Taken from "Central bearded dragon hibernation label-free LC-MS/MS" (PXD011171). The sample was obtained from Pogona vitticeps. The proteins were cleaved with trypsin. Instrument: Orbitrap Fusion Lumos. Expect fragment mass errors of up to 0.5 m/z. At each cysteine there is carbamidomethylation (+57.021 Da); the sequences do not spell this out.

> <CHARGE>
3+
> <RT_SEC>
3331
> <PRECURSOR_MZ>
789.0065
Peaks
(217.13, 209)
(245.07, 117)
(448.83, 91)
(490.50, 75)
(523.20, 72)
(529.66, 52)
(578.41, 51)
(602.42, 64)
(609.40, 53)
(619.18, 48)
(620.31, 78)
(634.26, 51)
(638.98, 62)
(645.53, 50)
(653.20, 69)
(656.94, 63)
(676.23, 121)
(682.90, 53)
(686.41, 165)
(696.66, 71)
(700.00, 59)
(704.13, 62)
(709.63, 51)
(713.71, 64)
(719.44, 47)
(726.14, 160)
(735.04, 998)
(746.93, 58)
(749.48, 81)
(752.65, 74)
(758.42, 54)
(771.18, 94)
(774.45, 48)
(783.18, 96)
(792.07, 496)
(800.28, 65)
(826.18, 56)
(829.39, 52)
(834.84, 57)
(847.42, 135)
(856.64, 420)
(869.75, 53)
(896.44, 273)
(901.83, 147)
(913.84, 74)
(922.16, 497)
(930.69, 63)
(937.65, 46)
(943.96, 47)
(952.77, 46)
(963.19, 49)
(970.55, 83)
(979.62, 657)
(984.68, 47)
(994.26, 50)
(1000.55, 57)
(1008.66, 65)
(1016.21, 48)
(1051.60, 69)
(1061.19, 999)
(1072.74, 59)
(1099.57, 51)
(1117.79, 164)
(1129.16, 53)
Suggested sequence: MLYDMENPPSEEYFGRCAR
Certainty: very strong
PTMs: only the fixed ones; Molecular formula: C101H149N27O33S3; Calculated monoisotopic mass: 2363.9973 Da; Precursor error: +0.1 ppm; Measured neutral mass: 2363.998 Da; Order not shown by the fragments: P9-Y13, G15-R19
Peaks accounted for: 619.18 [y5] | 686.41 [y11 2+] | 735.04 [y12 2+] | 792.07 [y13 2+] | 856.64 [y14 2+] | 922.16 [y15 2+] | 979.62 [y16 2+] | 1061.19 [y17 2+] | 1117.79 [y18 2+] | 245.07 [b2] | 523.20 [b4] | 994.26 [b8] | 800.28 [b13 2+] | 847.42 [y14-H2O 2+] | 970.55 [y16-H2O 2+] | 217.13 [a2] | 726.14 [y12-H2O 2+ or y12-NH3 2+]